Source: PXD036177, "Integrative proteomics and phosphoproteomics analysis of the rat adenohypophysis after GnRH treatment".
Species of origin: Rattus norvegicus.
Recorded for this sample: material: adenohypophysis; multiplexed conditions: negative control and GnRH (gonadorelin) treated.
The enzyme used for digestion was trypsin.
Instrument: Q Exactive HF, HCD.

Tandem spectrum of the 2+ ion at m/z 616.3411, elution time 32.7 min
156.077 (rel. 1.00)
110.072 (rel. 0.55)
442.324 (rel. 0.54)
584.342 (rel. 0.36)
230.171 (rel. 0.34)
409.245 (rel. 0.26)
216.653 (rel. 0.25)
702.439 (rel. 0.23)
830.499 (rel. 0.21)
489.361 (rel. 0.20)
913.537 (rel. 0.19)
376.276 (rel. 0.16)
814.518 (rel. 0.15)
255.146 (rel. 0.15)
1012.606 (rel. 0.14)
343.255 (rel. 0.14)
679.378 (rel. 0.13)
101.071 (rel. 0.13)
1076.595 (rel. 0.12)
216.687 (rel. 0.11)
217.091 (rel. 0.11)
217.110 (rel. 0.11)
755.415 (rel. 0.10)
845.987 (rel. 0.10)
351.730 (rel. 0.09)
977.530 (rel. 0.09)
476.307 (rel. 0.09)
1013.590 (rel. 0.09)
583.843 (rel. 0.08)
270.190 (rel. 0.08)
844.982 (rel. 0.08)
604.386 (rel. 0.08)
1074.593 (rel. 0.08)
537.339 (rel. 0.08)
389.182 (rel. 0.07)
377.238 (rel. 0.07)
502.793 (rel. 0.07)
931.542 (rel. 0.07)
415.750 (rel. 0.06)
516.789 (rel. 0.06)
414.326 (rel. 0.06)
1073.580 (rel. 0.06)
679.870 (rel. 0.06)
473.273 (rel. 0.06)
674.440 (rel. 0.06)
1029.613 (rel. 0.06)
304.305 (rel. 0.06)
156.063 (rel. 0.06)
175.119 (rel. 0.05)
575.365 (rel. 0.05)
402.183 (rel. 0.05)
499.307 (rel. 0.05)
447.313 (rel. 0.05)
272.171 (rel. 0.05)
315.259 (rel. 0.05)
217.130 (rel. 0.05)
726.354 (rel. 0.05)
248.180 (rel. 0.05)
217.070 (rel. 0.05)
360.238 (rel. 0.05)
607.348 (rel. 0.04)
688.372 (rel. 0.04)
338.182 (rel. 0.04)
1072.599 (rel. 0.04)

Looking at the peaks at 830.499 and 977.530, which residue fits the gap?
Gap of 147.031 observed, consistent with residue mass 147.035 for methionine (M) with oxidation.

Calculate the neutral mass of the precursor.
Subtract 1.00728 from the m/z and multiply the result by 2: 1230.668 Da.

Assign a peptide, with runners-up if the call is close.
(tmt)-LVPYQM(ox)VH
Confidence: 99%

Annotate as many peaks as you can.
y1 at 156.077, y2 at 255.146, y3 at 402.183, b1 at 343.255, b2 at 442.324, b4 at 702.439, b5 at 830.499, b6 at 977.530, b7 at 1076.595, y3-CH4SO at 338.182, y6-CH4SO at 726.354, b6-CH4SO at 913.537, b7-CH4SO at 1012.606, a1 at 315.259, a2 at 414.326, prec-CH4SO++ at 584.342, internal PYQ at 389.182, immonium Q at 101.071, immonium H at 110.072, whole tag at 230.171